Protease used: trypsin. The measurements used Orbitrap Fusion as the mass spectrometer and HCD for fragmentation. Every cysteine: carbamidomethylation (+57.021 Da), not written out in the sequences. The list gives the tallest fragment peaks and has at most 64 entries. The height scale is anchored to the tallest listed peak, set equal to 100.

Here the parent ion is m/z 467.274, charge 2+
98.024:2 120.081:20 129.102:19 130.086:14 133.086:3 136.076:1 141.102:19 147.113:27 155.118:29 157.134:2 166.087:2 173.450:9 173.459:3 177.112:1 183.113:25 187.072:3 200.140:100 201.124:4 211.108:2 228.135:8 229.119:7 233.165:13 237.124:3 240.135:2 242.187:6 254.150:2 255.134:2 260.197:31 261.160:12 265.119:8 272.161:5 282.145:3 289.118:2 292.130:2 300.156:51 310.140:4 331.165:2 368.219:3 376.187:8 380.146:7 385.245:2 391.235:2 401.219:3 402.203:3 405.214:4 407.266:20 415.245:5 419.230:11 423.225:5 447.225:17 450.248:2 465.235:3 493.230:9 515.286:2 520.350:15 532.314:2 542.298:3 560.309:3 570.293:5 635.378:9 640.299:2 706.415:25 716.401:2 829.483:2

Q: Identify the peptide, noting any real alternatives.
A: NIADLFLK
Probability correct: 99%
Also possible: -

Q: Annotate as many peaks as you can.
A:
| m/z | ion |
|---|---|
| 120.081 | F immonium |
| 129.102 | y1-H2O |
| 130.086 | y1-NH3 |
| 147.113 | y1 |
| 187.072 | internal-AD |
| 200.140 | a2 |
| 201.124 | internal-DL-CO |
| 211.108 | b2-NH3 |
| 228.135 | b2 |
| 229.119 | internal-DL |
| 233.165 | internal-LF-CO |
| 242.187 | y2-H2O |
| 260.197 | y2 |
| 261.160 | internal-LF |
| 282.145 | b3-NH3 |
| 300.156 | internal-IAD |
| 376.187 | internal-DLF |
| 407.266 | y3 |
| 447.225 | internal-ADLF |
| 520.350 | y4 |
| 635.378 | y5 |
| 706.415 | y6 |

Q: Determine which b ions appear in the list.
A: b2.